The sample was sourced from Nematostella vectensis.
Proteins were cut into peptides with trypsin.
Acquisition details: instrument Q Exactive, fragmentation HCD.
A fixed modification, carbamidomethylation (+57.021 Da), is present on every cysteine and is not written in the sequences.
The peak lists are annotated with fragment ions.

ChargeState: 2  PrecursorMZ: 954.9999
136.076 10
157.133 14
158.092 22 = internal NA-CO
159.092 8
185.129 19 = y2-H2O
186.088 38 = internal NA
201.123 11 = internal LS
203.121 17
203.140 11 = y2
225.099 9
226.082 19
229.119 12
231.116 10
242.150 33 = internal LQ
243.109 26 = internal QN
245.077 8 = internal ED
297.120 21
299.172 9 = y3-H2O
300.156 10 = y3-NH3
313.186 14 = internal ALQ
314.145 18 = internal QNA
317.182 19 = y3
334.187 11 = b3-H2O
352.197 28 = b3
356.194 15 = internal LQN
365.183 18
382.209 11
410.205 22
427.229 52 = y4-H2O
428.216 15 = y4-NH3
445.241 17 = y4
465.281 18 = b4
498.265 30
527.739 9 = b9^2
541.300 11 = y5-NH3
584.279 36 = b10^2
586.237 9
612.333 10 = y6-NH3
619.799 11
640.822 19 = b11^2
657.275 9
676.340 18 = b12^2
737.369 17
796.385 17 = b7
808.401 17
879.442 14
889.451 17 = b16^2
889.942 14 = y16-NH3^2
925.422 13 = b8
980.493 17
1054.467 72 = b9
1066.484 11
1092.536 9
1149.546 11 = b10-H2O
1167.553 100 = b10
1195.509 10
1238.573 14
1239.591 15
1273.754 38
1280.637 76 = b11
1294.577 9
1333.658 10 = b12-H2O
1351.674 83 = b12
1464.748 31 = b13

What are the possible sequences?
LTHLSEDEELLALQNAL
Match probability: 0.99